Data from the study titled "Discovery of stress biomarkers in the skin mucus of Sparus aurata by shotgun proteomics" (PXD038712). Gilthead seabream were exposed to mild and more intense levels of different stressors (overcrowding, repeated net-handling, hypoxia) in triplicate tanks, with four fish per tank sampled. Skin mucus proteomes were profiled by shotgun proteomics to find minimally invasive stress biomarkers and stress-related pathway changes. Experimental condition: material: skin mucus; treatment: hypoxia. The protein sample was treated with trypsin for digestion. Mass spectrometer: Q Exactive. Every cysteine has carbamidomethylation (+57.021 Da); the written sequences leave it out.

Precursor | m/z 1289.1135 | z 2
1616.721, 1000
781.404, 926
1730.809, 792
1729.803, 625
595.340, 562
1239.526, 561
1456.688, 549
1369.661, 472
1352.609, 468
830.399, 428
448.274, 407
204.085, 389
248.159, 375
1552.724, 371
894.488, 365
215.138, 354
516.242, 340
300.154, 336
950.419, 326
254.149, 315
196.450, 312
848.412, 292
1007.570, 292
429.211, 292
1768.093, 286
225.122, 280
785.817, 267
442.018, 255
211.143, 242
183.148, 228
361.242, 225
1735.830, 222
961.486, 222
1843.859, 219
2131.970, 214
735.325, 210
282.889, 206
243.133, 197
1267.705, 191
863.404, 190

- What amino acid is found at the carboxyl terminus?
  It is lysine (K).

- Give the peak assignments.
  - y2 +TK, 248.159
- y3 +L, 361.242
- y4 +S, 448.274
- y5 +F, 595.340
- y7 +GE, 781.404
- y8 +L, 894.488
- y9 +L, 1007.570
- y12 +SCD, 1369.661
- y13 +S, 1456.688
- y14 +C, 1616.721
- y15 +L, 1729.803
- b2 +EL, 243.133
- b3 +G, 300.154
- b7, 735.325
- b8 +L, 848.412
- b9 +L, 961.486
- b2-H2O, 225.122
- b4-H2O, 429.211
- b5-H2O, 516.242
- b8-H2O, 830.399
- a2, 215.138
- y15 13C, 1730.809

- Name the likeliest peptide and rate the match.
  ELGFSSNLLCSSCDLLGEFSLTK (0.99)

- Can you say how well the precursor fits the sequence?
  Theory gives m/z 1289.1142; the error is then -0.5 ppm.

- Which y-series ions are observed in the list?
  y2, y3, y4, y5, y7, y8, y9, y12, y13, y14 and y15.